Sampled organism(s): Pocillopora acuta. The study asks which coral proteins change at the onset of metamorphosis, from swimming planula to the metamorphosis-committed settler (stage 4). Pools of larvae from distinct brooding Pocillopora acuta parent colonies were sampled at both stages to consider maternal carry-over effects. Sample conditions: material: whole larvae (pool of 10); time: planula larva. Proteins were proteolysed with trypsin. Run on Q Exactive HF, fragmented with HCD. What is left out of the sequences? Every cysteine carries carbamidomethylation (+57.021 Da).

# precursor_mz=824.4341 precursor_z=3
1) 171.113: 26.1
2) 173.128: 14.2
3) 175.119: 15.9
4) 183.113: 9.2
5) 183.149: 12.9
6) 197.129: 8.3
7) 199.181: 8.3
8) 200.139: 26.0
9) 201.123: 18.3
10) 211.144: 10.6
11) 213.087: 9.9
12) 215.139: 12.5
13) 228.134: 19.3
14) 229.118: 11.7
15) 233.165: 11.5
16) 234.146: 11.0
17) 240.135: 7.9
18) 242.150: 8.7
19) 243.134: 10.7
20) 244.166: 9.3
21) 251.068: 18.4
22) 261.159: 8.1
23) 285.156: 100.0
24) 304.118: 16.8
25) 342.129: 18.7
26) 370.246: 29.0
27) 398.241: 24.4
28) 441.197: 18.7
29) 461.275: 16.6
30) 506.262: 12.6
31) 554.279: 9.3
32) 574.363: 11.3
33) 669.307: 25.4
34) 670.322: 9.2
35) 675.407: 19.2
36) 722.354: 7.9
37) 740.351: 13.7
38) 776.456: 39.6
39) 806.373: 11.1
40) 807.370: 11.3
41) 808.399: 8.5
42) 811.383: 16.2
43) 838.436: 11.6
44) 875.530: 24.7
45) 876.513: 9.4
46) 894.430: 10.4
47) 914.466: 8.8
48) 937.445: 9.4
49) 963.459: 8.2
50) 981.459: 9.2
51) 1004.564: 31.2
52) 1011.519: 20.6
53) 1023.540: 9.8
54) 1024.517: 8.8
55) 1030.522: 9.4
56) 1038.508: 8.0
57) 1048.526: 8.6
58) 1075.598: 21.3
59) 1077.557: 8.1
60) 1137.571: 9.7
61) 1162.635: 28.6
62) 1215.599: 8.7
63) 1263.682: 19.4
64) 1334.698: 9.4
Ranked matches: {"AVNIPDEVLDAATSAEVTTLNLSK": "99%"}
Molecular formula: C106H179N27O40
Calculated mass: 2470.2803 Da
Precursor mass error: +0.1 ppm
Intensity explained: 66%
Backbone bonds with an ion: 15 of 23
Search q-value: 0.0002
Precursor neutral mass: 2470.280 Da
Order not shown by the fragments: A1-V2, P5-V8, L9-A11, N21-L22, S23-K24
Annotated peaks: 234.146 = y2 | 461.275 = y4 | 574.363 = y5 | 675.407 = y6 | 776.456 = y7 | 875.530 = y8 | 1004.564 = y9 | 1075.598 = y10 | 1162.635 = y11 | 1263.682 = y12 | 1334.698 = y13 | 171.113 = b2 | 285.156 = b3 | 398.241 = b4 | 838.436 = b8 | 1137.571 = b11 | 1048.526 = b10-H2O | 370.246 = a4 | 173.128 = int VT-CO | 183.113 = int VT-H2O | 183.149 = int IP-CO | 197.129 = int TL-H2O | 200.139 = int NI-CO | 201.123 = int VT | 211.144 = int IP | 213.087 = int PD | 215.139 = int TL | 228.134 = int NI | 229.118 = int EV | 342.129 = int PDE | 441.197 = int PDEV | 669.307 = int PDEVLD